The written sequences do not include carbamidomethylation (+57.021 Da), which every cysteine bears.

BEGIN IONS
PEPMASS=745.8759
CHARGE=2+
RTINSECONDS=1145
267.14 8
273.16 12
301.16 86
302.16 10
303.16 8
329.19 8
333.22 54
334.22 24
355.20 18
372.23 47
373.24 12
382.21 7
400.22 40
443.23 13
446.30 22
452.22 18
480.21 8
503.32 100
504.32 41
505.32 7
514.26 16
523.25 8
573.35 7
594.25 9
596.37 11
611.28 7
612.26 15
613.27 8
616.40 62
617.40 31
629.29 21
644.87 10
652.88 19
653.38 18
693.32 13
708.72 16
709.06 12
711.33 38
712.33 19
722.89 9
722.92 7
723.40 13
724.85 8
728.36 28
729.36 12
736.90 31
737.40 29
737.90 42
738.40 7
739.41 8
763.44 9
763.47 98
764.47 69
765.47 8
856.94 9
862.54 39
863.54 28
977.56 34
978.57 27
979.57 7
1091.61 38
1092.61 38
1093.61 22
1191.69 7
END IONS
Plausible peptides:
* GENVNDVFLGIGEK (0.99)
PTMs: none
Elemental formula: C65H103N17O23
Error: -2.7 ppm
Share of listed intensity explained: 63%
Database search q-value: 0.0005
Protein: Vacuolar protein sorting-associated protein 21 (VPS21, P36017)
Protein's organism: Saccharomyces cerevisiae
Neutral mass: 1489.737 Da
What each peak is:
503.32,y_5
763.47,y_7
301.16,b_3
616.40,y_6
333.22,y_3
372.23,a_4
504.32,y_5 iso1
400.22,b_4
862.54,y_8
1091.61,y_10
711.33,b_7-NH3
977.56,y_9
617.40,y_6 iso1
736.90,p-H2O++
728.36,b_7
978.57,y_9 iso1
446.30,y_4
629.29,b_6
712.33,b_7-NH3 iso1
652.88,y_12++
514.26,b_5
612.26,b_6-NH3
273.16,a_3
729.36,b_7 iso1
382.21,b_4-H2O
611.28,b_6-H2O

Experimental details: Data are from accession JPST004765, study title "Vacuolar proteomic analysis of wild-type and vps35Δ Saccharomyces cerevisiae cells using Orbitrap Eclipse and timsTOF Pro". Derived from Saccharomyces cerevisiae. Experimental condition: strain: BY4741; material: isolated vacuoles; genotype: vps35 deletion; time: stationary phase. Cleavage enzyme: trypsin. Fragment m/z values are accurate only to about 0.5.